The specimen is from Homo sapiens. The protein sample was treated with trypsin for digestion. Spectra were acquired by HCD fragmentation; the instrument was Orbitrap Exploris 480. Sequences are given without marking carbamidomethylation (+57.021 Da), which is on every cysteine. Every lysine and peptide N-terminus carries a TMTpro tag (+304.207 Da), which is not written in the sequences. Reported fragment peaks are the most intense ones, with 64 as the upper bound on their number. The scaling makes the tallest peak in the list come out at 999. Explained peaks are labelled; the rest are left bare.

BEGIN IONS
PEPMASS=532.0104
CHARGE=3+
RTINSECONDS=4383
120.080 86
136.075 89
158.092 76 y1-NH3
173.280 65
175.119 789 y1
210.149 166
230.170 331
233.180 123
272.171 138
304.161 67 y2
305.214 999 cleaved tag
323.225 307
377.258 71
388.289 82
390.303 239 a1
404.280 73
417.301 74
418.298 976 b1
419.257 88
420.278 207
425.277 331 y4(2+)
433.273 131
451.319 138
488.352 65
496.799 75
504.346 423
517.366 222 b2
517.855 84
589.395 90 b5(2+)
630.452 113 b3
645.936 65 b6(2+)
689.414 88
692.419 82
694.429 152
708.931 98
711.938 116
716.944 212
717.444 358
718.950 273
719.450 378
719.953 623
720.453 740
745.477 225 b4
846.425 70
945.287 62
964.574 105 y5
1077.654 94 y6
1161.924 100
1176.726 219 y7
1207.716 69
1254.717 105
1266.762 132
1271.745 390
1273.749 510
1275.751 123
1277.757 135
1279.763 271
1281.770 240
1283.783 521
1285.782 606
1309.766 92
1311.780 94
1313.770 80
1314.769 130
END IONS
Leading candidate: IVLDKLER, probability 0.99
Chemical formula: C60[13C]14H130N14[15N]4O19
Theoretical neutral mass: 1593.0111 Da
Error: -1.1 ppm
Matched intensity: 32%
Cleavages seen: 7 of 7
Protein: GTP cyclohydrolase 1 feedback regulatory protein (GCHFR, P30047)
Residues: 55-62
Organism: Homo sapiens